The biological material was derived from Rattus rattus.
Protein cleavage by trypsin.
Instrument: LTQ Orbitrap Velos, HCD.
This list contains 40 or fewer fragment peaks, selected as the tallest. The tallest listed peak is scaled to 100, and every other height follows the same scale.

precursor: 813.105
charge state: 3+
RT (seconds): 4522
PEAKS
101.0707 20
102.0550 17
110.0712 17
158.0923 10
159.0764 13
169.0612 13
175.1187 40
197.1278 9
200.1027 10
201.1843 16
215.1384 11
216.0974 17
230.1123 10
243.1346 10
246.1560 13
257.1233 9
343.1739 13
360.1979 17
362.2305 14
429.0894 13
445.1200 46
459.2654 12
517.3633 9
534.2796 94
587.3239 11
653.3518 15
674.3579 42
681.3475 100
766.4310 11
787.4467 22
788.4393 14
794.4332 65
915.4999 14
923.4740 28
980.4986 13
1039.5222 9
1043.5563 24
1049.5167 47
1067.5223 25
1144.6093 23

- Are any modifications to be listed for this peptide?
  Yes. Modification(s): an iTRAQ 8-plex tag on the N-terminus.

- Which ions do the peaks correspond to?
  y1 at 175.12; y2 at 246.16; y3 at 360.20; y4 at 459.27; y5 at 587.32; y6 at 674.36; y7 at 787.45; y8 at 915.50; y10 at 1043.56; y11 at 1144.61; b1 at 362.23; b3 at 534.28; b4 at 681.35; b5 at 794.43; b6 at 923.47; b7 at 980.50; b8 at 1067.52; y1-NH3 at 158.09; y3-NH3 at 343.17; b8-H2O at 1049.52; a4 at 653.35; a5 at 766.43; a8 at 1039.52; internal-TG at 159.08; internal-IT-H2O at 197.13; internal-AQ at 200.10; internal-IT at 215.14; internal-SQ at 216.10; internal-TGA at 230.11; internal-LE at 243.13; internal-GAQ at 257.12; imm Q at 101.07; imm E at 102.06; y7 iso1 at 788.44

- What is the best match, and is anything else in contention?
  (itraq8)-GGDFLEGSIITGAQLSQVNAR
Confidence: secure, 99%

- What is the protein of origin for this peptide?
  Peroxisomal acyl-coenzyme A oxidase 1 (Acox1, P07872, Rattus norvegicus), residues 571 to 591.

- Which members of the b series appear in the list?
  b1, b3, b4, b5, b6, b7 and b8.

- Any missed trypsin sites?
  There are none.

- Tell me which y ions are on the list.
  y1, y2, y3, y4, y5, y6, y7, y8, y10 and y11.